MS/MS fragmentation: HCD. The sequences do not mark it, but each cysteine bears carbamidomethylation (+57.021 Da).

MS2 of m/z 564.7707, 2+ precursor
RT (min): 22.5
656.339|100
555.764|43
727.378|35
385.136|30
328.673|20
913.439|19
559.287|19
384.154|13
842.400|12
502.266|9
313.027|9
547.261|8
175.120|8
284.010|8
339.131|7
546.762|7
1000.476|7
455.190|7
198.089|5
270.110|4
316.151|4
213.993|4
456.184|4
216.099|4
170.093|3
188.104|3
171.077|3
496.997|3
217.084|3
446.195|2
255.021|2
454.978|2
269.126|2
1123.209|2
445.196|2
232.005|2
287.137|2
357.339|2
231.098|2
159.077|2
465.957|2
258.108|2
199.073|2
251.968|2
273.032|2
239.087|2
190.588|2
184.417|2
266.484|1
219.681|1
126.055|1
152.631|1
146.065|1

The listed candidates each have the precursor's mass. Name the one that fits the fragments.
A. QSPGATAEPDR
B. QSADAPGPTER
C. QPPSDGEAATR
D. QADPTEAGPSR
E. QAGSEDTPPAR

Result: B, QSADAPGPTER. How many b and y ions match? 4 for A, 11 for B, 2 for C, 2 for D and 4 for E.

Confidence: very high, 99%
Annotated peaks: {"175.12": "y1", "502.27": "y4", "559.29": "y5", "656.34": "y6", "328.67": "y6++", "727.38": "y7", "842.40": "y8", "913.44": "y9", "1000.48": "y10", "216.10": "b2", "287.14": "b3", "198.09": "b2-H2O", "199.07": "b2-NH3", "269.13": "b3-H2O", "270.11": "b3-NH3", "384.15": "b4-H2O", "385.14": "b4-NH3", "455.19": "b5-H2O", "188.10": "a2", "555.76": "precursor-H2O++", "159.08": "int(SA)", "231.10": "int(TE)", "258.11": "int(ADA)"}